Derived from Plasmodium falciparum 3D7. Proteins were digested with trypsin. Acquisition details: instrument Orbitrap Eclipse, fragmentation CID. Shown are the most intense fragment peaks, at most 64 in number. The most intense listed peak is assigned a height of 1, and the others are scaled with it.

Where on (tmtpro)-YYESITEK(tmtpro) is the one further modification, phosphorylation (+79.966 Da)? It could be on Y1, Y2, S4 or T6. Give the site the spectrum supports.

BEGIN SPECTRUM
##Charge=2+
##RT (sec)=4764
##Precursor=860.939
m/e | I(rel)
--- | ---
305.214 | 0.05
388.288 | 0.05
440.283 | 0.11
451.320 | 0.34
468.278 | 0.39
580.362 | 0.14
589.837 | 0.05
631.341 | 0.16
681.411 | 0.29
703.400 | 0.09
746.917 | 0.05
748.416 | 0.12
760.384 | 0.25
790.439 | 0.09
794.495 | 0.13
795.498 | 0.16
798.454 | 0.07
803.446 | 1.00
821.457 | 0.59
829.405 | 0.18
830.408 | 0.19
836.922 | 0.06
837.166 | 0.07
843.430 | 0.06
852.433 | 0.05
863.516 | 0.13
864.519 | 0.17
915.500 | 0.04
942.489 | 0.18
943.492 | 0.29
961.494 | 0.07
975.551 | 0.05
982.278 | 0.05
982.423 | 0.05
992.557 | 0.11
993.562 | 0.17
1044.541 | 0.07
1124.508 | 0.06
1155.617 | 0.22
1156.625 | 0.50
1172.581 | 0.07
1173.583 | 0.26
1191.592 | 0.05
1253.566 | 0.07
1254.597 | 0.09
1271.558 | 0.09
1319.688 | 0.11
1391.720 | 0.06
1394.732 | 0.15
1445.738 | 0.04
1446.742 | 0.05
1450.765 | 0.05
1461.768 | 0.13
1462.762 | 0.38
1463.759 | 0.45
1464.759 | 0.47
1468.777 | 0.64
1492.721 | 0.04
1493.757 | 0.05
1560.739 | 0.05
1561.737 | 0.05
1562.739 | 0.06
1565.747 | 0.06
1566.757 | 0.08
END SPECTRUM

The site is S4: (tmtpro)-YYES(ph)ITEK(tmtpro). A modification at S4 accounts for b2 at 631.341, b3 at 760.384 and y5 at 961.494, whereas one at Y2 does not. ion(s): y3 at 681.411 and y4 at 794.495 | fits: S4 | does not fit: T6. S4 accounts for b1 at 468.278, b2 at 631.341 and b3 at 760.384, which Y1 cannot do.

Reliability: confident
Ion assignments: 305.214 tag ion; 440.283 a1; 451.320 y1; 468.278 b1; 580.362 y2; 631.341 b2; 681.411 y3; 760.384 b3; 794.495 y4; 829.405 b4-H3PO4; 852.433 precursor-NH3²⁺; 863.516 y5-H3PO4; 942.489 b5-H3PO4; 961.494 y5; 992.557 y6-H3PO4; 1155.617 y7-H3PO4; 1172.581 b7-H3PO4